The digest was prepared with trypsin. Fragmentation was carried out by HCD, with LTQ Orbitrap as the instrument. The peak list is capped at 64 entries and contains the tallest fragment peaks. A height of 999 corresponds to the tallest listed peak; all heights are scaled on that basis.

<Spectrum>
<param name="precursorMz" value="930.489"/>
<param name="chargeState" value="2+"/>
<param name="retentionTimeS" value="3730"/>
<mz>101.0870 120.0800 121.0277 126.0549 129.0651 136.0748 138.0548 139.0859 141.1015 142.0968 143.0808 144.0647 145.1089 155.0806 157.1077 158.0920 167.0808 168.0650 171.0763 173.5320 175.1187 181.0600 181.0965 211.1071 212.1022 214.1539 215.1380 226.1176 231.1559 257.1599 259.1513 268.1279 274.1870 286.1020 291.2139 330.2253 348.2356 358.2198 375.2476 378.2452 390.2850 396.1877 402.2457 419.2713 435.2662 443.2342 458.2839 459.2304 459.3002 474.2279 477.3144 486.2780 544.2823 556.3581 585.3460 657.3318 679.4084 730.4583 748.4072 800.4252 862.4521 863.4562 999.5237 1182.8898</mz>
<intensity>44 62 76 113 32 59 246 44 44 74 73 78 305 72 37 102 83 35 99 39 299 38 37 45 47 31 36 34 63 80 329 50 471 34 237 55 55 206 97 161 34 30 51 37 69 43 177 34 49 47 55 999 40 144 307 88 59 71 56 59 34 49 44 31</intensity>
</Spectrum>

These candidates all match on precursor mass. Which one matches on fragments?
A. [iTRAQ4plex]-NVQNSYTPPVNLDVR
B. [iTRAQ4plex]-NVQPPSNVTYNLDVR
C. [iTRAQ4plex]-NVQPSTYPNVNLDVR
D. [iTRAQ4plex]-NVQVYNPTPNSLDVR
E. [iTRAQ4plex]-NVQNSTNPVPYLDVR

Pick D, [iTRAQ4plex]-NVQVYNPTPNSLDVR. b and y ions matched: 5 for A, 5 for B, 5 for C, 9 for D and 5 for E.

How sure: 0.99
Labelled peaks: 486.2780 is b_3 | 274.1870 is y_2 | 259.1513 is b_1 | 585.3460 is b_4 | 145.1089 is intact tag | 175.1187 is y_1 | 358.2198 is b_2 | 458.2839 is a_3 | 158.0920 is y_1-NH3 | 257.1599 is y_2-NH3 | 231.1559 is a_1 | 800.4252 is y_7 | 136.0748 is imm(Y) | 748.4072 is b_5 | 330.2253 is a_2 | 212.1022 is NP internal | 157.1077 is y_1-H2O | 862.4521 is b_6